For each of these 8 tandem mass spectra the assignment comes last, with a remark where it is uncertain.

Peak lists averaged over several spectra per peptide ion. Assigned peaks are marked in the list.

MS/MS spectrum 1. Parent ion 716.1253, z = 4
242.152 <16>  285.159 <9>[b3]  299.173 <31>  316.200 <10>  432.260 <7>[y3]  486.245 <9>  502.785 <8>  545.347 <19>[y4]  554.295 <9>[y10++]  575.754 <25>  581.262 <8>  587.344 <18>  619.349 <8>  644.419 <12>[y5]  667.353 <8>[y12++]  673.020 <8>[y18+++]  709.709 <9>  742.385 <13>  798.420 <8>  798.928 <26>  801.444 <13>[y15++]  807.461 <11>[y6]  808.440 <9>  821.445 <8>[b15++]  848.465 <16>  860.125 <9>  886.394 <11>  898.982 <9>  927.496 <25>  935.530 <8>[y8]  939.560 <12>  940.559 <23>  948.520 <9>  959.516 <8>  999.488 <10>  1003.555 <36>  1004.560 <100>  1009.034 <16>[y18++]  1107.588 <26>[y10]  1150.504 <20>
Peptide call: ANVESSKEWTKPGNLIGN[Deamidated]GAYVLKER [0.90]

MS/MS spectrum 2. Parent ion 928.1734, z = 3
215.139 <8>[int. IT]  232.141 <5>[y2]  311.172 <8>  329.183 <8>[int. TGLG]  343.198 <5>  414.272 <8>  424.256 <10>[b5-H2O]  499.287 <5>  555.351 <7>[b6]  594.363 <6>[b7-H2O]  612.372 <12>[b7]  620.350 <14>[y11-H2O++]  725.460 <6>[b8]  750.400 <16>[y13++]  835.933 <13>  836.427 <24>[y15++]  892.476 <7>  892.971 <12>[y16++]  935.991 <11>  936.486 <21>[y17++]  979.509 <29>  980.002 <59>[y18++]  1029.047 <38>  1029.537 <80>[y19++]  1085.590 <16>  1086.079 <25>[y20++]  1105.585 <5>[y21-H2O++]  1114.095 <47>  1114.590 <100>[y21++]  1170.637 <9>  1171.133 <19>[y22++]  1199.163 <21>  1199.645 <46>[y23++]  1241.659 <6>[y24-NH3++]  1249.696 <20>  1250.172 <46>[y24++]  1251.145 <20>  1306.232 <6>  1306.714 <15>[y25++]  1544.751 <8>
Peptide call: AVITGLGIVSSIGN[Deamidated]NQQEVLASLREGR [0.90]; else AVITGLGIVSSIGNN[Deamidated]QQEVLASLREGR [0.05]

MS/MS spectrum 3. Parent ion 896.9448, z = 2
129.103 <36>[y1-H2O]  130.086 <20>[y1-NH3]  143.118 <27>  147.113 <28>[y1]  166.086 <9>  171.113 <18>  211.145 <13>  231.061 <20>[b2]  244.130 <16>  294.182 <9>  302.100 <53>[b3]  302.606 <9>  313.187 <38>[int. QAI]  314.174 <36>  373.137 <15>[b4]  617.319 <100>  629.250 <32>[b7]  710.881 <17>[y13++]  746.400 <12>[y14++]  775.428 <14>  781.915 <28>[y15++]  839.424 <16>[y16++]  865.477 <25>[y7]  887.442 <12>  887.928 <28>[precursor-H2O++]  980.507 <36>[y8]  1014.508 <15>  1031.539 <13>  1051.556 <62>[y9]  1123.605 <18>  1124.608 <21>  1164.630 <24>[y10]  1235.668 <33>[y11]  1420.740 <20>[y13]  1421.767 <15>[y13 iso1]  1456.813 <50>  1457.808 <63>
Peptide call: DDAAGQAIAN[Deamidated]RFTSNIK [0.98]

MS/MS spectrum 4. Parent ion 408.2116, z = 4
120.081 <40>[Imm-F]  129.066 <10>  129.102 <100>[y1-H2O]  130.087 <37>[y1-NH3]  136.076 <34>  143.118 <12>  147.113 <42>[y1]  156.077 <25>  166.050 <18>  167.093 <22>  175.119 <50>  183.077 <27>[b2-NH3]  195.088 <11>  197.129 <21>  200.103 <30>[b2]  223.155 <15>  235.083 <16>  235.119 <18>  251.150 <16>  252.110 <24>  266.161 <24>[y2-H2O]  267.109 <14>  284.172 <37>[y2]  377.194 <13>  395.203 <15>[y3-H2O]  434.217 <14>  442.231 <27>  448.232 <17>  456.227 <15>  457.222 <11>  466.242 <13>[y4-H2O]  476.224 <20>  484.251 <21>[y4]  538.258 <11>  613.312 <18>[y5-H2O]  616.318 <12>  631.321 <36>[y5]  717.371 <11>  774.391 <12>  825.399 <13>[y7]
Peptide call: AQINHLQGHFAEHK [0.90]

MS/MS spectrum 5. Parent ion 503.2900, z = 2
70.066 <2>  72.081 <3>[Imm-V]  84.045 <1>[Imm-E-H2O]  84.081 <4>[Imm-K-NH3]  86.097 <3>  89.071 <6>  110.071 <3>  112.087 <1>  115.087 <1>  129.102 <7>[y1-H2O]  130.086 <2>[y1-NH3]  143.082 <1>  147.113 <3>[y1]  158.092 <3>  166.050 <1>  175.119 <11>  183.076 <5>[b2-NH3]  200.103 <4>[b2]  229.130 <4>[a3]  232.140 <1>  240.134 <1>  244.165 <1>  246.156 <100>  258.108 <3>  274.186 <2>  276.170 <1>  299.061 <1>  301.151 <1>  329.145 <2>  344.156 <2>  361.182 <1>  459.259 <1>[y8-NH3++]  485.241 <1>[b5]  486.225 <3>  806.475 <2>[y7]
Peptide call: AQGEVVFKK [0.90]

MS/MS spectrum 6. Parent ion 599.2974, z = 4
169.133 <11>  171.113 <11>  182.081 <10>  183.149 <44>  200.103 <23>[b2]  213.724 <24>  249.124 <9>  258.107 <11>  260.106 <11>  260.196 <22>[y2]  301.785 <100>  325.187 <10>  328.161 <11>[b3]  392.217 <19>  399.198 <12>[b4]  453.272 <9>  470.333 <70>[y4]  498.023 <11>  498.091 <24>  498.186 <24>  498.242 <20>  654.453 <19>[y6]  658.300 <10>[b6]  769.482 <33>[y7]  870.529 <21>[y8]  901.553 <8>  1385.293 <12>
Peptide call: AQQAMQLMQESN[Deamidated]YTDALPLLK [0.90]

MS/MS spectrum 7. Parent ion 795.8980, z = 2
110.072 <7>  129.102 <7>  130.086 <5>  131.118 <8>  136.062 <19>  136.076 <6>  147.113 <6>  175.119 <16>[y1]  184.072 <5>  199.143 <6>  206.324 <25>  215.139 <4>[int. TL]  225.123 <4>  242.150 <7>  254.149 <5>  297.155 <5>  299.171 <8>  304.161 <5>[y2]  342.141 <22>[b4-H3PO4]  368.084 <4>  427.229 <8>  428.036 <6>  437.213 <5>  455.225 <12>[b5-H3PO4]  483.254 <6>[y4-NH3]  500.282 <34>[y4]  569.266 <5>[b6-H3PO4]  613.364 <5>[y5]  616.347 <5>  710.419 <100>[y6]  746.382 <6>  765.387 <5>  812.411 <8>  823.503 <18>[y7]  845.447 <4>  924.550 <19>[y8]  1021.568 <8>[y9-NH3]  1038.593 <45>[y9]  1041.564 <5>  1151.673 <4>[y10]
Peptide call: ASNS[Phospho]INTLPLPVER [0.60]; else AS[Phospho]NSINTLPLPVER [0.40]

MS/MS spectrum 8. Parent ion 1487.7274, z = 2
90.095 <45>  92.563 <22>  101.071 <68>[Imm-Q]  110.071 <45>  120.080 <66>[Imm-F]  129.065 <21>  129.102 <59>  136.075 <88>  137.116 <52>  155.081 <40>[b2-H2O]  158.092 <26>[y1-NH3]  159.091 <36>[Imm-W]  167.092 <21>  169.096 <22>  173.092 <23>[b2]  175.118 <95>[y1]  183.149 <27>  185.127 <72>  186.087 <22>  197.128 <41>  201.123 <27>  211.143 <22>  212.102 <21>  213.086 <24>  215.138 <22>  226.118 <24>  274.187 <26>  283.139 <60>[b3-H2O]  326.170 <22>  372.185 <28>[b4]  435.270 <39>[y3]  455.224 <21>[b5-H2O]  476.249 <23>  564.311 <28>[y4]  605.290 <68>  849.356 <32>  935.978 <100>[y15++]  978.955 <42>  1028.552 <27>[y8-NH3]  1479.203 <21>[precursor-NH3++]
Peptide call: ATQATLSNAMDVSQPNNWPRVEELFR [0.60]

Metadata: The biological material was derived from Escherichia coli. Ions fragmented via HCD.